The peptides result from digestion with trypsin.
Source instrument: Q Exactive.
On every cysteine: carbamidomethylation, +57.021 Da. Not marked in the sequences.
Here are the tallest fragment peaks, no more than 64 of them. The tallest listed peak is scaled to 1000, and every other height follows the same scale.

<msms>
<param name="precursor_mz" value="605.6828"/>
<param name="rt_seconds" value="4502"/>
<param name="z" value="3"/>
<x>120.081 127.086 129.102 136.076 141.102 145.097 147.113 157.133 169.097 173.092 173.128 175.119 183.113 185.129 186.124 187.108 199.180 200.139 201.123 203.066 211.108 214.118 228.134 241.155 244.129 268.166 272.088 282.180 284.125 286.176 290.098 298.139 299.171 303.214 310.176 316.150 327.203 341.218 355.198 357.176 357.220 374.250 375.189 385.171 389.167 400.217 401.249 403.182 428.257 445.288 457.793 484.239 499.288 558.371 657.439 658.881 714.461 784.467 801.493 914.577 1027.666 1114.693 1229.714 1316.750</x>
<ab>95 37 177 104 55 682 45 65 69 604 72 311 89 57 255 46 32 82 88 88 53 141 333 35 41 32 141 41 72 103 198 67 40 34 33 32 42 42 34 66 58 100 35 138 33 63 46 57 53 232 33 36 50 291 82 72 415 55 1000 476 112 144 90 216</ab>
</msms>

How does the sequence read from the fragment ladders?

From precursor m/z 605.6828 and charge 3+, the neutral mass comes to 1814.027 Da.

For the y series, read from the C-terminus and start from water plus a proton (19.018):
y1 175.119: +156.101 = R
y2 303.214: +128.095 = K
y3 374.250: +71.036 = A
y4 445.288: +71.038 = A
y5 558.371: +113.083 = L/I
y6 657.439: +99.068 = V
y7 714.461: +57.022 = G
y8 801.493: +87.032 = S
y9 914.577: +113.084 = L/I
y10 1027.666: +113.089 = L/I
y11 1114.693: +87.027 = S
y12 1229.714: +115.021 = D
y13 1316.750: +87.036 = S
How far from the last y ion to MH+? 498.28 = an unread stretch

b ions, from the N-terminus, starting at a proton (1.007):
b2 173.092: +172.085 = a gap that may be A + T (this step gives no order)
b3 286.176: +113.084 = L/I
b4 400.217: +114.041 = N
b5 499.288: +99.071 = V

Result: [172.085 Da]LNVSDSLLSGVLAAKR, incomplete where a mass is shown. L = Leu or Ile.

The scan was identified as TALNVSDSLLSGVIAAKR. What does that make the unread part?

172.085: TA, 172.085 by calculation
The whole peptide comes to 1814.026 Da, against 1814.027 measured.

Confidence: near certain
Fragment matches:
m/z 175.119: y1 +R
m/z 303.214: y2 +K
m/z 374.250: y3 +A
m/z 445.288: y4 +A
m/z 558.371: y5 +I
m/z 657.439: y6 +V
m/z 714.461: y7 +G
m/z 801.493: y8 +S
m/z 401.249: y8²⁺
m/z 914.577: y9 +L
m/z 457.793: y9²⁺
m/z 1027.666: y10 +L
m/z 1114.693: y11 +S
m/z 1229.714: y12 +D
m/z 1316.750: y13 +S
m/z 658.881: y13²⁺
m/z 173.092: b2 +TA
m/z 286.176: b3 +L
m/z 400.217: b4 +N
m/z 499.288: b5 +V
m/z 357.220: y3-NH3
m/z 428.257: y4-NH3
m/z 784.467: y8-NH3
m/z 268.166: b3-H2O
m/z 145.097: a2
m/z 157.133: internal AL-CO
m/z 169.097: internal VS-H2O
m/z 173.128: internal SL-CO
m/z 183.113: internal SL-H2O
m/z 185.129: internal AL
m/z 186.124: internal NV-CO
m/z 187.108: internal VS
m/z 200.139: internal AK
m/z 201.123: internal SL
m/z 203.066: internal SD
m/z 214.118: internal NV
m/z 228.134: internal LN
m/z 244.129: internal SGV
m/z 272.088: internal SDS-H2O
m/z 290.098: internal SDS
m/z 298.139: internal DSL-H2O
m/z 299.171: internal ALN
m/z 316.150: internal DSL
m/z 327.203: internal LNV
m/z 341.218: internal GVIA
m/z 389.167: internal VSDS
m/z 403.182: internal SDSL